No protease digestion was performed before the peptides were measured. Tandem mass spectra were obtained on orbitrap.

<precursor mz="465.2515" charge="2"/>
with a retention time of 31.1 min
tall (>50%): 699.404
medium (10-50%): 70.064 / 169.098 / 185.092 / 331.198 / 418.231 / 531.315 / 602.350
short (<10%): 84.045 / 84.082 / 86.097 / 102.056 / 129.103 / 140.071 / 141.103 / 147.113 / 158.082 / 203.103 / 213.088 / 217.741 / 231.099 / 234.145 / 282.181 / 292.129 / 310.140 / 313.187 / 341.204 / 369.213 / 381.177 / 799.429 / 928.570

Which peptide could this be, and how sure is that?
ETPAISPSK
Probability correct: 99%

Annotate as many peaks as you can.
imm(P) = 70.064 | imm(E-H2O) = 84.045 | imm(K-NH3) = 84.082 | imm(L/I) = 86.097 | a1 = 102.056 | y1-H2O = 129.103 | internal-PA-CO = 141.103 | y1 = 147.113 | internal-PA = 169.098 | internal-SP = 185.092 | a2 = 203.103 | b2-H2O = 213.088 | b2 = 231.099 | y2 = 234.145 | internal-PAI = 282.181 | b3-H2O = 310.140 | y3-H2O = 313.187 | y3 = 331.198 | y7-H2O^2+ = 341.204 | internal-PAIS = 369.213 | b4-H2O = 381.177 | y4 = 418.231 | y5 = 531.315 | y6 = 602.350 | y7 = 699.404